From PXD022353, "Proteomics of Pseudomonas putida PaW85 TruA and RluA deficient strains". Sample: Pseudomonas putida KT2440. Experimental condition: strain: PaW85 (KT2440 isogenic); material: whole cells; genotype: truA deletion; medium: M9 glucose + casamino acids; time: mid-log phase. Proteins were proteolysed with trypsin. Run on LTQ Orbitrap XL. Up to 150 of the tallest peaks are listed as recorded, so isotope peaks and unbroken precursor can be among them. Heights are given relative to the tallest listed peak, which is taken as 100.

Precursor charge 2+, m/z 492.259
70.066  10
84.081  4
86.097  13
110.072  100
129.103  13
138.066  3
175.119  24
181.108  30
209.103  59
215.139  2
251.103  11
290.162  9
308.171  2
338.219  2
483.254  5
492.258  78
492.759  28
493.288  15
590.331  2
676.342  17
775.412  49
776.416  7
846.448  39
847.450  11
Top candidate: HAVC(+57.02)LLDR
P(correct): 99%
Runners-up: none in contention
Modified residues: carbamidomethylation on C4
Formula: C41H70N14O12S
Calculated mass: 982.5018 Da
Share of listed intensity explained: 88%
Cleavages seen: 4 of 7
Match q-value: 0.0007
Species: Pseudomonas putida
Stretches of unproven order: C4-D7
Fragment matches: immonium L/I = 86.097, immonium H = 110.072, y1 = 175.119, a2 = 181.108, b2 = 209.103, b3-H2O = 290.162, b3 = 308.171, precursor-H2O^2 = 483.254, precursor^2 = 492.258, precursor^2 M+1 = 492.759, y5 = 676.342, y6 = 775.412, y6 M+1 = 776.416, y7 = 846.448, y7 M+1 = 847.450